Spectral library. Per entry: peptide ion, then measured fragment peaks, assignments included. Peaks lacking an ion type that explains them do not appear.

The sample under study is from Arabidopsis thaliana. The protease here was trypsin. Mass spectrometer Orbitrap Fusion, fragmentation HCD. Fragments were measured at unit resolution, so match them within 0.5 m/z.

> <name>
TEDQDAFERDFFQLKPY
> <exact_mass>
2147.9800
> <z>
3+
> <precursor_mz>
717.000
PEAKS
(203.07 822)[a2]  (213.12 45)[b2-18]  (231.09 409)[b2]  (279.13 1000)[y2]  (328.16 33)[b3-18]  (346.20 97)[b3]  (407.22 119)[y3]  (408.15 36)[y3 M+1]
(795.39 29)[y6]  (942.49 27)[y7]  (959.90 92)[y15^2]
Assignment confidence: 0.99